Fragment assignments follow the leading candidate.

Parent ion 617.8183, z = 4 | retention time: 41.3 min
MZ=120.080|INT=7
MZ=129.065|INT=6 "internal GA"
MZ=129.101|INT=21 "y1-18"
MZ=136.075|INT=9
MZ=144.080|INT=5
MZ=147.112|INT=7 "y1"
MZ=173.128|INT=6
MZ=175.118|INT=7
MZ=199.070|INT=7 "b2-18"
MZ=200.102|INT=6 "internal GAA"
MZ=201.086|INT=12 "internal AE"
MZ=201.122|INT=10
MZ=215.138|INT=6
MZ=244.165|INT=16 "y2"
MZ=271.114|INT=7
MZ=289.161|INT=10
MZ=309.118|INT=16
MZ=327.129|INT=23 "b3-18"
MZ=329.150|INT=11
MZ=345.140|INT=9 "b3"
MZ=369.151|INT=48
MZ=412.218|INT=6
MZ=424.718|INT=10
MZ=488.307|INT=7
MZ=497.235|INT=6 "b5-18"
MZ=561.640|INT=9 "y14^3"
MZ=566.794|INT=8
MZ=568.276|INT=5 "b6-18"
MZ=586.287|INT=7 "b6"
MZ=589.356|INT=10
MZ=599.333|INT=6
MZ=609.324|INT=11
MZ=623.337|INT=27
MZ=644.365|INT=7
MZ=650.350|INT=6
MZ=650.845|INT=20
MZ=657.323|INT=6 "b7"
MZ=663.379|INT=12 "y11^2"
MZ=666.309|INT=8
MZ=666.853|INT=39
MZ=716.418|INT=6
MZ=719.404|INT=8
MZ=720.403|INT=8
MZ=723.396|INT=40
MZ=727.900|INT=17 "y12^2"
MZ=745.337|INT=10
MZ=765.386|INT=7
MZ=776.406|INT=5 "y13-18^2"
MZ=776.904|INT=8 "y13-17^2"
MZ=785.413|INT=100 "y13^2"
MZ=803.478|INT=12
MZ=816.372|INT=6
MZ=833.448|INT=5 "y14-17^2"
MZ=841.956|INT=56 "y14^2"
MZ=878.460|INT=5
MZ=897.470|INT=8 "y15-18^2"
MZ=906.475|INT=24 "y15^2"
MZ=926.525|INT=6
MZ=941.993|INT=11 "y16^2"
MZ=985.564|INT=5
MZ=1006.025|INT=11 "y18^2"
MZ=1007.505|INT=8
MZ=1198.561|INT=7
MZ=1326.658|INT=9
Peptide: ESQIGAAELN(deam)ENARELEQIKPK
ID confidence: fairly high, 90%
Next best: nothing close
Chemical formula: C104H174N30O39
Theoretical neutral mass: 2467.2554 Da
Mass error: -4.6 ppm
Cleavages seen: 10 of 21
Protein: Transcription regulatory protein SNF12 (SNF12, P53628)
Residues: 458-479
Residues whose order the peaks leave open: E1-Q3, G5-A6, N12-K20

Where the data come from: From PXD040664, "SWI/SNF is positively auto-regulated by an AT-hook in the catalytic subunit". The sample was sourced from Saccharomyces cerevisiae. The study examines how the AT-hook in the catalytic subunit Snf2 regulates yeast SWI/SNF chromatin remodeling activity. Here, purified yeast SWI/SNF bound to nucleosomes was chemically crosslinked and analysed by crosslinking mass spectrometry to map contacts of the AT-hook with the SnAC and ATPase domains and with histones. Enzyme used for proteolysis: trypsin. Instrument = LTQ Orbitrap Elite; fragmentation = HCD.